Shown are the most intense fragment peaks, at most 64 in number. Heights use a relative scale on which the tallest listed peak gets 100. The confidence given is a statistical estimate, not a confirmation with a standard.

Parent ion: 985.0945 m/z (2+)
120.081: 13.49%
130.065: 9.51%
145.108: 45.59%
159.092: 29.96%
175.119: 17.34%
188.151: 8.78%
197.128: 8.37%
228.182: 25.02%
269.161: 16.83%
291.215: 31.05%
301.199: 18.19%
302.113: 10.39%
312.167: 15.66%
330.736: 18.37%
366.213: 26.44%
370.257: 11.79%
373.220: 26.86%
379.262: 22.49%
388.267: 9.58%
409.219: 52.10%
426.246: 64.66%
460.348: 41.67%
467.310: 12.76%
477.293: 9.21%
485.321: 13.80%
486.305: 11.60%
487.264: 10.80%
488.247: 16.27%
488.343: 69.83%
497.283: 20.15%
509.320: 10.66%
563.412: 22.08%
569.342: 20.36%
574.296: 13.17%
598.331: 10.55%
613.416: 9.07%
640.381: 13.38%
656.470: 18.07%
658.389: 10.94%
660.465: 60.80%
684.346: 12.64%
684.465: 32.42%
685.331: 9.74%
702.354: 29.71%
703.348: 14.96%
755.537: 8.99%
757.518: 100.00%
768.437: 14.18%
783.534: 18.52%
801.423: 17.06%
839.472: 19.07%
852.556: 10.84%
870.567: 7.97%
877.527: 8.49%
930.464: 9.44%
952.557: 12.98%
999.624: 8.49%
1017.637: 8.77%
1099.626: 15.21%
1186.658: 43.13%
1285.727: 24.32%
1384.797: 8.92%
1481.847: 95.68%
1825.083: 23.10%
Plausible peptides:
* [+144.1021]-AK[+144.1021]PVVSFIAGITAPPGR	99%
Mods: an iTRAQ 4-plex tag on the N-terminus and an iTRAQ 4-plex tag on K2 | Chemical formula: C86[13C]6H153N23[15N]2O22 | Calculated mass: 1968.1764 Da | Intensity explained: 51% | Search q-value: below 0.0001 | Protein match: Succinate--CoA ligase [ADP/GDP-forming] subunit alpha, mitochondrial (Suclg1, Q9WUM5) | Location: 279-295
What each peak is:
120.081: 13.49% (immonium F)
130.065: 9.51% (?)
145.108: 45.59% (cleaved tag)
159.092: 29.96% (?)
175.119: 17.34% (y1)
188.151: 8.78% (a1)
197.128: 8.37% (PV internal)
228.182: 25.02% (?)
269.161: 16.83% (?)
291.215: 31.05% (?)
301.199: 18.19% (?)
302.113: 10.39% (?)
312.167: 15.66% (y3-NH3)
330.736: 18.37% (?)
366.213: 26.44% (?)
370.257: 11.79% (K[+144.1021]P internal)
373.220: 26.86% (?)
379.262: 22.49% (?)
388.267: 9.58% (?)
409.219: 52.10% (y4-NH3)
426.246: 64.66% (y4)
460.348: 41.67% (a2)
467.310: 12.76% (?)
477.293: 9.21% (?)
485.321: 13.80% (?)
486.305: 11.60% (?)
487.264: 10.80% (?)
488.247: 16.27% (?)
488.343: 69.83% (b2)
497.283: 20.15% (y5)
509.320: 10.66% (?)
563.412: 22.08% (?)
569.342: 20.36% (?)
574.296: 13.17% (?)
598.331: 10.55% (y6)
613.416: 9.07% (?)
640.381: 13.38% (?)
656.470: 18.07% (a4)
658.389: 10.94% (?)
660.465: 60.80% (?)
684.346: 12.64% (?)
684.465: 32.42% (b4)
685.331: 9.74% (?)
702.354: 29.71% (?)
703.348: 14.96% (?)
755.537: 8.99% (a5)
757.518: 100.00% (?)
768.437: 14.18% (y8)
783.534: 18.52% (b5)
801.423: 17.06% (?)
839.472: 19.07% (y9)
852.556: 10.84% (b6-H2O)
870.567: 7.97% (b6)
877.527: 8.49% (y16^2)
930.464: 9.44% (?)
952.557: 12.98% (y10)
999.624: 8.49% (b7-H2O)
1017.637: 8.77% (b7)
1099.626: 15.21% (y11)
1186.658: 43.13% (y12)
1285.727: 24.32% (y13)
1384.797: 8.92% (y14)
1481.847: 95.68% (y15)
1825.083: 23.10% (?)

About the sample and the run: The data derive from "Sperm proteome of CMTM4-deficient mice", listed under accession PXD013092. Taxonomy: Mus musculus. The sample: material: sperm; itraq mix: Cmtm4 knockout and wild type. The protease used was trypsin. The experiment used Q Exactive as its mass spectrometer.